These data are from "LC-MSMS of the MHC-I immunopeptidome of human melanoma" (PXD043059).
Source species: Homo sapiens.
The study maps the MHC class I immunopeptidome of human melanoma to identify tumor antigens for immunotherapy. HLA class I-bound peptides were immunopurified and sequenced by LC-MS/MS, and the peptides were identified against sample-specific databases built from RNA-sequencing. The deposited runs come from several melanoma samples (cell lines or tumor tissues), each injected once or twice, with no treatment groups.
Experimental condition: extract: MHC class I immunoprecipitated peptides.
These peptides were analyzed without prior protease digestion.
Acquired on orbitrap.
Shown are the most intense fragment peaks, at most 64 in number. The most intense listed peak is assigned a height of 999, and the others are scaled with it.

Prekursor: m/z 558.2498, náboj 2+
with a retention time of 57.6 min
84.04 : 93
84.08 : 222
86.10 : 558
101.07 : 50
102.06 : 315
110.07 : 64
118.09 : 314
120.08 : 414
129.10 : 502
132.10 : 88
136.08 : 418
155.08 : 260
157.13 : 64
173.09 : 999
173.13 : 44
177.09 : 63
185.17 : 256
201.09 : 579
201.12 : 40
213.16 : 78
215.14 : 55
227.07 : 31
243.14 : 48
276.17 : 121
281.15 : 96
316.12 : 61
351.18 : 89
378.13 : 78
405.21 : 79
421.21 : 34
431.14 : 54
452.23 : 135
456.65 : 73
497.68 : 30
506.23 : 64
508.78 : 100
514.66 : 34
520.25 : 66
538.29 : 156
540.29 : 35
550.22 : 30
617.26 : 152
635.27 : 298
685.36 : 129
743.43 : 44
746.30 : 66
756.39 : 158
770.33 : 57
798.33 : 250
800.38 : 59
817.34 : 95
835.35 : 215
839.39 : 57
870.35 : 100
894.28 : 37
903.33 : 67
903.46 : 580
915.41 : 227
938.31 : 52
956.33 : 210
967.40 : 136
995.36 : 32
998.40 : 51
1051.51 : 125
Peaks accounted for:
ion	m/z
imm(E-H2O)	84.04
imm(K-NH3)	84.08
imm(E)	102.06
y1	118.09
imm(F)	120.08
imm(Y)	136.08
a2	173.09
b2	201.09
y2	281.15
b3	316.12
internal DDF	378.13
internal FKE	405.21
internal KEY	421.21
b4	431.14
internal DDFK	506.23
internal DFKE	520.25
y4	538.29
y5	685.36
b7-H2O	817.34
b7	835.35
y7	915.41
Hits:
1. AEDDFKEYV 0.99
Modified residues: none | Elemental formula: C50H70N10O19 | Precursor error: +2.8 ppm | Intensity explained: 47% | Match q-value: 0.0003 | From protein: E3 ubiquitin-protein ligase Topors (TOPORS, Q9NS56) | Position in protein: 154-162 | Neutral mass: 1114.485 Da | Order not shown by the fragments: A1-E2, K6-E7